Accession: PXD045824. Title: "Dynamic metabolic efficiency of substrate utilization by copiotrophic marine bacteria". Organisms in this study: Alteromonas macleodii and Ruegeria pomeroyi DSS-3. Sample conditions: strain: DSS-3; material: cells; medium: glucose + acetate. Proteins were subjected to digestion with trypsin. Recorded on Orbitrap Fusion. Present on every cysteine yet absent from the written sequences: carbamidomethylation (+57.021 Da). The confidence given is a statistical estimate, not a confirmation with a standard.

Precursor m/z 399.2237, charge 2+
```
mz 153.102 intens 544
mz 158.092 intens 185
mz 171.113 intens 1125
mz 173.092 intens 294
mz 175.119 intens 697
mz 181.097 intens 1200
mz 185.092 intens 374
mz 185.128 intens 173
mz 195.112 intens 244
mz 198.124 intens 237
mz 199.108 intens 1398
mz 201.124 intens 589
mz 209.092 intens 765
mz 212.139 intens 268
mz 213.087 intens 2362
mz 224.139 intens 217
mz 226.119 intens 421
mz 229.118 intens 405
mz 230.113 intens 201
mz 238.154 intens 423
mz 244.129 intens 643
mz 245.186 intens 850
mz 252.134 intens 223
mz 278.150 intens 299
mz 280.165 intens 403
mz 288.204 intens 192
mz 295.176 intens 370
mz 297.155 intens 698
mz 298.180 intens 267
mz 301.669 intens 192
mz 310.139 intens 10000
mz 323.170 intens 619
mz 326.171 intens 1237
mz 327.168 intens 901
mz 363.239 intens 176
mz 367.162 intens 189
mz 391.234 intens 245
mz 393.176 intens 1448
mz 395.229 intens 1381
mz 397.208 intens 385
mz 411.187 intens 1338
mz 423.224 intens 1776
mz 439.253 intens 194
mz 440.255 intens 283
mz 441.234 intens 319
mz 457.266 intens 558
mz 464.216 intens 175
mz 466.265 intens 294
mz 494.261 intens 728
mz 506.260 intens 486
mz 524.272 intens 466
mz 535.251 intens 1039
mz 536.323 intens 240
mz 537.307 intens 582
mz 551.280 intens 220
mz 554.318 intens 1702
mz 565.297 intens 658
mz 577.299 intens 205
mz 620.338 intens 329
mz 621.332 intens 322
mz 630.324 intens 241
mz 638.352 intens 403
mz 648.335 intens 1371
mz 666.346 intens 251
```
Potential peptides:
- AATPPDLL, 0.99
Molecular formula: C36H60N8O12
Explained intensity: 17%
Protein: Threonine--tRNA ligase (thrS, Q5LTX8)
Position in protein: 641-648
Order not shown by the fragments: A1-T3, P5-D6
Peak identities:
226.12: b3-H2O
244.13: b3
245.19: y2
323.17: b4-H2O
439.25: y4-H2O
457.27: y4
535.25: b6-H2O
554.32: y5
638.35: a7
648.34: b7-H2O
666.35: b7